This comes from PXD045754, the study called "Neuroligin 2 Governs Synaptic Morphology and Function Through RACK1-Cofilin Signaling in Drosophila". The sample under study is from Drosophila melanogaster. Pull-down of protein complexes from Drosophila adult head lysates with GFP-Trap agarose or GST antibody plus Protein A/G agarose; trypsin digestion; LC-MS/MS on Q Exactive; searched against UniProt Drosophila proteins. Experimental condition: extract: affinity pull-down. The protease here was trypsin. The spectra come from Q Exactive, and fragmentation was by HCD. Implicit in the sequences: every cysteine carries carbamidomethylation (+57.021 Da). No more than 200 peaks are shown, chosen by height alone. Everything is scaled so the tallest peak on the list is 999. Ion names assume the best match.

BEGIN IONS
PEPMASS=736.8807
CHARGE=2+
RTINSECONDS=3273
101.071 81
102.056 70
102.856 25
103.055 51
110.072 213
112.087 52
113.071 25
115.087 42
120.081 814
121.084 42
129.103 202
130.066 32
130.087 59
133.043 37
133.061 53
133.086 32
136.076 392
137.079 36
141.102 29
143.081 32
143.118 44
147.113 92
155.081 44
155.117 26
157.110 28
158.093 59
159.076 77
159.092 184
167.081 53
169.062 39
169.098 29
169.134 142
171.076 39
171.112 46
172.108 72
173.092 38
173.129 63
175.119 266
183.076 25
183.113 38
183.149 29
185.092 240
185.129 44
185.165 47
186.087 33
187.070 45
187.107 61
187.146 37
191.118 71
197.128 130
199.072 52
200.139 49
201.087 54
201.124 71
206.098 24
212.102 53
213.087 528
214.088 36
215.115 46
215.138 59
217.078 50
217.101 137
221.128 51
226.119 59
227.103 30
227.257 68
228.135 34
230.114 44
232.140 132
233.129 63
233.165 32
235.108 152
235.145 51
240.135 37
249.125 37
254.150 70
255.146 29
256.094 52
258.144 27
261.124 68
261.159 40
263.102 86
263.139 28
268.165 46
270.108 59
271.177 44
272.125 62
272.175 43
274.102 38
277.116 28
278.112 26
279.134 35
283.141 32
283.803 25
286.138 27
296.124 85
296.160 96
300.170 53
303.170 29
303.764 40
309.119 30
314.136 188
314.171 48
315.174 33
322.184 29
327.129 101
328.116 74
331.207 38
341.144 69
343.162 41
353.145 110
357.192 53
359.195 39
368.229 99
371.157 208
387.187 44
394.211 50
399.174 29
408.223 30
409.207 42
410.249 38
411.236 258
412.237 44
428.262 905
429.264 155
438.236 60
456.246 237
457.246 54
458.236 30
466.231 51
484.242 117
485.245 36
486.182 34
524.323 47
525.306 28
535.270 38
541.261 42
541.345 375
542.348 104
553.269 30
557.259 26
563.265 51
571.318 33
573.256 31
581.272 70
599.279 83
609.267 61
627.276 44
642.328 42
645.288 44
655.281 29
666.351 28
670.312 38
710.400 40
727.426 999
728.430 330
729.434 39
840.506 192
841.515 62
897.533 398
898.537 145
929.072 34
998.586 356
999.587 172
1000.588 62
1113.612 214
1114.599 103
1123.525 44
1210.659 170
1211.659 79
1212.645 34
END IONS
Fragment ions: 175.12 y1, 232.14 y2, 331.21 y3, 428.26 y4, 541.35 y5, 727.43 y6, 840.51 y7, 897.53 y8, 998.59 y9, 1113.61 y10, 1210.66 y11, 263.10 b2, 157.11 y1-H2O, 158.09 y1-NH3, 215.12 y2-NH3, 410.25 y4-H2O, 411.24 y4-NH3, 524.32 y5-NH3, 710.40 y6-NH3, 235.11 a2, 143.12 GI-CO internal, 159.08 TG internal, 169.13 PV-CO internal, 171.11 GI internal, 185.09 DP-CO internal, 197.13 PV internal, 213.09 DP internal, 254.15 PVG internal, 256.09 DTG-H2O internal, 272.18 IW-CO internal, 274.10 DTG internal, 296.12 PDT-H2O internal, 300.17 IW internal, 314.14 PDT internal, 328.12 DPD internal, 357.19 GIW internal, 371.16 PDTG internal, 387.19 DTGI internal, 484.24 PDTGI internal, 112.09 immonium R-NH3, 120.08 immonium F, 159.09 immonium W, 121.08 immonium F+i, 214.09 DP internal+i, 412.24 y4-NH3+i, 429.26 y4+i, 485.25 PDTGI internal+i, 542.35 y5+i, 728.43 y6+i, 729.43 y6+2i, 841.52 y7+i, 898.54 y8+i, 999.59 y9+i, 1000.59 y9+2i, 1211.66 y11+i
Proposed sequence: FDPDTGIWLPVGR (0.99)
Modified residues: none; Theoretical neutral mass: 1471.7460 Da; Explained intensity: 60%; Cleavages seen: 11 of 12; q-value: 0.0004; Protein: Bent, isoform F (bt, D1YSG0); Location: 4524-4536; Order not fixed by the main ion series: F1-D2